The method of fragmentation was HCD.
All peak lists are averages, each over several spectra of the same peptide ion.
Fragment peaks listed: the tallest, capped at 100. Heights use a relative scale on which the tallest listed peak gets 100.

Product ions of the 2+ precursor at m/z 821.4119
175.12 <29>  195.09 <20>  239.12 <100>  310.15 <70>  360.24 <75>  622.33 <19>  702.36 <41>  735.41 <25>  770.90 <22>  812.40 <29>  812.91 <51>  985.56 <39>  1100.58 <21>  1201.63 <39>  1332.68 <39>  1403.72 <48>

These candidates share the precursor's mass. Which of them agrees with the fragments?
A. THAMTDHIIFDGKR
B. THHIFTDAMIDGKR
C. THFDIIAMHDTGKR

Option A, THAMTDHIIFDGKR. A count of matched b and y ions gives 13 for A, 6 for B and 6 for C.

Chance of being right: 99%
Annotation: y1 at 175.12 | b2 at 239.12 | b3 at 310.15 | y3 at 360.24 | y5 at 622.33 | y12^2 at 702.36 | y6 at 735.41 | y13^2 at 770.90 | y8 at 985.56 | y9 at 1100.58 | y10 at 1201.63 | y11 at 1332.68 | y12 at 1403.72